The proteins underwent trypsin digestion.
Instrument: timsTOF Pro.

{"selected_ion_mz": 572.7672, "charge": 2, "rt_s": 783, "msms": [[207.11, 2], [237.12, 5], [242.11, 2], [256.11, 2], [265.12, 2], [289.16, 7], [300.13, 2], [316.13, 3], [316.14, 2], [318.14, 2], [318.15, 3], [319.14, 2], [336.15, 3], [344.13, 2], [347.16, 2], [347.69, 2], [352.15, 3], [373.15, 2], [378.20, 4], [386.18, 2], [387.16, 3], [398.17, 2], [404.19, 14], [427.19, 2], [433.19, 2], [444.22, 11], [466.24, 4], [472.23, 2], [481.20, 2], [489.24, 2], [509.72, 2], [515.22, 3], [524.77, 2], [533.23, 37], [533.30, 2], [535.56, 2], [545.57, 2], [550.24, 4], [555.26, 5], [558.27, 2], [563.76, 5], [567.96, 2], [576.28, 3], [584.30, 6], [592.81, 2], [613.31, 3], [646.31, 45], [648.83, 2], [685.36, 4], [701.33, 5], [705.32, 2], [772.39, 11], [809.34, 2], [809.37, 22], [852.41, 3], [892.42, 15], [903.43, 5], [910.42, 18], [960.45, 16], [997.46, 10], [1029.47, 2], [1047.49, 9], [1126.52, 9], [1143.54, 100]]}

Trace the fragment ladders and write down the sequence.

Precursor m/z = 572.7672, charge = 2+, neutral mass = 1143.520 Da.

With water plus a proton (19.018) as the starting point, the y ladder from the C-terminus reads:
y? 289.16: +270.14 = a mass that would fit N + R
y? 404.19: +115.03 = tentatively D
y? 533.23: +129.04 = E
y? 646.31: +113.08 = L/I
y? 809.37: +163.06 = Y
y? 910.42: +101.05 = T
y? 997.46: +87.04 = S
Difference between MH+ and the last y ion: 147.07 = F

Partial sequence: FSTYLE[gap 115.03][gap 270.14]. Leu and Ile weigh the same, so both are written L.

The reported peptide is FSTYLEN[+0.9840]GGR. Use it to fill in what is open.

115.03 Da is N[+0.9840], whose residues add up to 115.027.
270.14 Da is GGR, whose residues add up to 270.144.
Calculated mass 1143.520 Da; observed 1143.520 Da.

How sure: 0.99
Explained peaks: a2 207.11; y3 289.16; b3-H2O 318.15; b3 336.15; int(STY) 352.15; int(TYL) 378.20; y4-NH3 387.16; y4 404.19; b4-H2O 481.20; y5-H2O 515.22; y5 533.23; parent-H2O++ 563.76; y6 646.31; y7 809.37; y8-H2O 892.42; y8 910.42; y9 997.46